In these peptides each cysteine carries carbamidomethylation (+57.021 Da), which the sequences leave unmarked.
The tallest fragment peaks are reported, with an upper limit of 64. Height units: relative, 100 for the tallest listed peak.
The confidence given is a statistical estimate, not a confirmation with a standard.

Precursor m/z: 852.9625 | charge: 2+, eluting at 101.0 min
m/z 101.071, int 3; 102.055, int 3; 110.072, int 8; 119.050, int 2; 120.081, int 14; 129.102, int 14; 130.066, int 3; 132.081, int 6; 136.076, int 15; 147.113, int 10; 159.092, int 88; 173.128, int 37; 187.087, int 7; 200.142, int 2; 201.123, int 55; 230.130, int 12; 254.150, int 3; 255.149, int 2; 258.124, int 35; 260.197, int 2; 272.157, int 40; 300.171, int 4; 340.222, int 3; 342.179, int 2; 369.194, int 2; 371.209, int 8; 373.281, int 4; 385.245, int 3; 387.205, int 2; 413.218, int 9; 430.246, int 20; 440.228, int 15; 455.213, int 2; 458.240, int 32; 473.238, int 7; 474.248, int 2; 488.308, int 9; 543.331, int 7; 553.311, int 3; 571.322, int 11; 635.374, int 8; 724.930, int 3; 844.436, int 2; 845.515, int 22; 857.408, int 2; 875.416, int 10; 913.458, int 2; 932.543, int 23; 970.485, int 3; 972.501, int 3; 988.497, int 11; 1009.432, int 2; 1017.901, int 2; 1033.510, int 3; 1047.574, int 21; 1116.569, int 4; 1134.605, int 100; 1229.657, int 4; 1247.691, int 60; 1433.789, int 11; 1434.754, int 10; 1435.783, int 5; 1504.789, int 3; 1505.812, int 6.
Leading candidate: SLAWLSDSPLFDLIK - 0.99
Monoisotopic mass: 1703.9134 Da | Share of listed intensity explained: 81% | Bond coverage: 12 of 14 | Protein match: Retinoblastoma-associated protein (RB1, P06400) | Organism: Homo sapiens | Stretches of unproven order: S1-L2, P9-L10
Assigned peaks: 120.081 [Imm-F] | 129.102 [y1-H2O+] | 147.113 [y1+] | 159.092 [Imm-W] | 173.128 [a2+] | 201.123 [b2+] | 230.130 [AW-CO internal] | 254.150 [b3-H2O+] | 258.124 [AW internal] | 260.197 [y2+] | 272.157 [b3+] | 300.171 [WL internal] | 369.194 [WLS-H2O internal] | 371.209 [LAW internal] | 373.281 [y3+] | 387.205 [WLS internal] | 430.246 [a4+] | 440.228 [b4-H2O+] | 458.240 [b4+] | 473.238 [PLFD internal] | 488.308 [y4+] | 543.331 [a5+] | 553.311 [b5-H2O+] | 571.322 [b5+] | 635.374 [y5+] | 845.515 [y7+] | 932.543 [y8+] | 1047.574 [y9+] | 1134.605 [y10+] | 1247.691 [y11+] | 1504.789 [y13+]

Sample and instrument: Organism: Homo sapiens. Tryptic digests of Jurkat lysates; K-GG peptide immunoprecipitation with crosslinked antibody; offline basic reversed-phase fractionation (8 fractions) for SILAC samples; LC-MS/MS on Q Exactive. The sample: strain: Jurkat; extract: K-GG peptide immunoprecipitation; method: SILAC triple labelling (light/medium/heavy), basic reversed-phase fractionation; fraction: basic reversed-phase fraction 5. Precursor fragmentation: HCD.